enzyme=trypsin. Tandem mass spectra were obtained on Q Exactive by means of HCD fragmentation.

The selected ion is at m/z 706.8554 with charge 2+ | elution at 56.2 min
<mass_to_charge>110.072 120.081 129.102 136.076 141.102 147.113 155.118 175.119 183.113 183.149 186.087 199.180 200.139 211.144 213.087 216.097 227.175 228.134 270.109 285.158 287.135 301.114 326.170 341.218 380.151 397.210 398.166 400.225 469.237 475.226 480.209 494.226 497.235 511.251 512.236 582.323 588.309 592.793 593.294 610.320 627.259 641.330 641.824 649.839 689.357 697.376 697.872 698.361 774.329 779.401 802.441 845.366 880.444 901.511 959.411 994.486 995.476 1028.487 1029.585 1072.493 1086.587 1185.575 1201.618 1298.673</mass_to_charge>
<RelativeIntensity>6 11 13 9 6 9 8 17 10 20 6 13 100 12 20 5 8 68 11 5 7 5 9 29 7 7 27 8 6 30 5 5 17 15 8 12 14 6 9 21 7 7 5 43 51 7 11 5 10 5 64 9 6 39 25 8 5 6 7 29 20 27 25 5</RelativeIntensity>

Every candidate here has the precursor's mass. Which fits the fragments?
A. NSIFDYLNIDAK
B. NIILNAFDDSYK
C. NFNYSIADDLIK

NIILNAFDDSYK, listed as B.

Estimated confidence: near certain
Fragment matches:
imm(F)	120.081
y1-H2O	129.102
imm(Y)	136.076
y1	147.113
internal NA	186.087
internal II-CO	199.180
a2	200.139
internal II	227.175
b2	228.134
b3	341.218
y3	397.210
y8++	480.209
y4-H2O	494.226
y4	512.236
y10++	593.294
y5	627.259
y11-NH3++	641.330
y11++	649.839
y6	774.329
y7	845.366
y8	959.411
y9	1072.493
y10	1185.575
y11	1298.673